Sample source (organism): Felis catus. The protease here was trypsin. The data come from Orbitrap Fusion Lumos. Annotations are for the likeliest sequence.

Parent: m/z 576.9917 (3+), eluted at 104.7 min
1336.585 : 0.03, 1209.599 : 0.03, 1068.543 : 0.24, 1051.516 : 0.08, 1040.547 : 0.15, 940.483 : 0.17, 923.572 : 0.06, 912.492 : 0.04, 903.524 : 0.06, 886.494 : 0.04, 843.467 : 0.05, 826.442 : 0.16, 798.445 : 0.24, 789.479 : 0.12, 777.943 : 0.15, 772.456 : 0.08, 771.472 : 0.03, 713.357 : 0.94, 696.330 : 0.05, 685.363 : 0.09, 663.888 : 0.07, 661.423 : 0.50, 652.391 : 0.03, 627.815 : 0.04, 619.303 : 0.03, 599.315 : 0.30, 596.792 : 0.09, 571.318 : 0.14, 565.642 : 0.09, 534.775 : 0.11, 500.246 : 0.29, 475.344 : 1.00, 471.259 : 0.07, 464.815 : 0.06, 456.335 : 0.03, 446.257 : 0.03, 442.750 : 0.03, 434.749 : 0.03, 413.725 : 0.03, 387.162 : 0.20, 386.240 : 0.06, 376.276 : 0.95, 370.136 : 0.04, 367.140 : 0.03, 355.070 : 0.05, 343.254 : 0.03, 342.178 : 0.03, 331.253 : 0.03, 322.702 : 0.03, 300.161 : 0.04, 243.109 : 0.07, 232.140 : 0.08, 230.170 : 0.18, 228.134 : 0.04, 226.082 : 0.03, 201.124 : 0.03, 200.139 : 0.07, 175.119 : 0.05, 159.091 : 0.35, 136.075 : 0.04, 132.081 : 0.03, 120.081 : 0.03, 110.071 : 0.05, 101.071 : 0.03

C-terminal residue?
The residue is lysine (K).

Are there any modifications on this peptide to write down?
Yes: a TMT 6/10/11-plex tag on K12.

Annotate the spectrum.
y1+ +K[TMT6plex] (376.276); y2+ +V (475.344); y3+ +W (661.423); y4+ +Q (789.479); y5+ +N (903.524); b3+ +RDD (387.162); b4+ +L (500.246); b5+ +V (599.315); b5++ (300.161); b6+ +N (713.357); b7+ +I (826.442); b7++ (413.725); b8+ +N (940.483); b9+ +Q (1068.543); b9++ (534.775); b10++ +W (627.815); y3-NH3++ (322.702); y4-H2O+ (771.472); y4-NH3+ (772.456); y5-NH3+ (886.494); b3-NH3+ (370.136); b6-NH3+ (696.330); b9-NH3+ (1051.516); b10-NH3++ (619.303); a6+ (685.363); a7+ (798.445); a8+ (912.492); a9+ (1040.547); prec-NH3+++ (571.318); int. NI-CO (200.139); int. NI (228.134); int. NQ (243.109); int. NIN (342.178); Q immonium (101.071); W immonium (159.091); cleaved tag (230.170)

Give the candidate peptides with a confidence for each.
RDDLVNINQWVK[TMT6plex]
Confidence in the match: very strong, 99%
Alternative assignments: -

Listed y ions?
y1, y2, y3, y4 and y5.

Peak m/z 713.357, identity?
The ion observed at m/z 713.357 is b6+. It represents the first 6 residues (RDDLVN), charge 1+.

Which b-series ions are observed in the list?
b3, b4, b5, b6, b7, b8, b9 and b10.

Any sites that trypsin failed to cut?
n = 1; after R1.